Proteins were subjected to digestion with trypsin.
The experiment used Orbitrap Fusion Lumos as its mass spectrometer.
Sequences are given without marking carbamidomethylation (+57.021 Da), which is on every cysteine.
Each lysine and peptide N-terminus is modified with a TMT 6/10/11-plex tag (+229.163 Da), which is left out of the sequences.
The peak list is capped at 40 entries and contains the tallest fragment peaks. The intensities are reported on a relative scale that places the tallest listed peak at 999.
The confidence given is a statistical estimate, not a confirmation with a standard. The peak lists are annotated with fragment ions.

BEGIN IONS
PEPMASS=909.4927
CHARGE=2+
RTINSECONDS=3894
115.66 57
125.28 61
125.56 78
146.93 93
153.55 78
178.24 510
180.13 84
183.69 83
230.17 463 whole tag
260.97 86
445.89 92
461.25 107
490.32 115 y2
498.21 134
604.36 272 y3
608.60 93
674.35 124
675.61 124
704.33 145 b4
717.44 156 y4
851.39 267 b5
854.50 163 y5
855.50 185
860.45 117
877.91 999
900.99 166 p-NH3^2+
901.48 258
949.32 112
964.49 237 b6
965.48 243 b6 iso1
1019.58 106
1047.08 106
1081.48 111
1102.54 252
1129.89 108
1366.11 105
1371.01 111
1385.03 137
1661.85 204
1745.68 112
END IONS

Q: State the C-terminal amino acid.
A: Residue: lysine (K).

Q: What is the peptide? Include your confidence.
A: SEEEFIHINNK 99%

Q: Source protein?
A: Lysine--tRNA ligase (KARS1, A0ABI7W7T6), residues 193 to 203.